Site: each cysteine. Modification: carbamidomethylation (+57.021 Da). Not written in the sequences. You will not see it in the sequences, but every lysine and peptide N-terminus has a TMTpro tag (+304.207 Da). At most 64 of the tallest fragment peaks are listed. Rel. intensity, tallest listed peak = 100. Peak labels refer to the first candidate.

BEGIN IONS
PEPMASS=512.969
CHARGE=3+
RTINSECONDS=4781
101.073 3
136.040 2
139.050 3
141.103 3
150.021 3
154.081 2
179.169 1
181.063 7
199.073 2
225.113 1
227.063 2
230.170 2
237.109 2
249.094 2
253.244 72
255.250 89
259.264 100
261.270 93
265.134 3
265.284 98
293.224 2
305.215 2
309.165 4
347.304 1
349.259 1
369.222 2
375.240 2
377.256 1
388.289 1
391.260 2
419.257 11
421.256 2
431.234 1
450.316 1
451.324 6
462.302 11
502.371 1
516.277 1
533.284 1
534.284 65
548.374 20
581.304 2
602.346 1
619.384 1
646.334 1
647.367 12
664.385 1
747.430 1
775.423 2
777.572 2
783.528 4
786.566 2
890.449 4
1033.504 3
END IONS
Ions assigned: y1 +K 451.32; y2 +P 548.37; b1 +N 419.26; b2 +D 534.28; b3 +L 647.37; b4 +Q 775.42; b5 +D 890.45; b2-18 516.28; a1 391.26; a3 619.38; a4 747.43; intact tag 305.22
Sequences that fit:
* NDLQDVPK - almost certain
Modified residues: only the fixed ones
Chemical formula: C55[13C]14H115N13[15N]4O21
Monoisotopic mass: 1535.8805 Da
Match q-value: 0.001
Precursor neutral mass: 1535.885 Da

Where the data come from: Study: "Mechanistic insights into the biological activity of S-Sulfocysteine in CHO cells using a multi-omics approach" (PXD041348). Sample origin: Cricetulus griseus. Recorded for this sample: run type: fraction series; strain: CHO-K1 GS; material: cells; extract: tryptic peptides, high pH reversed-phase fraction; fraction: fraction 2. Enzyme used for proteolysis: trypsin. The mass spectrometer was timsTOF Pro.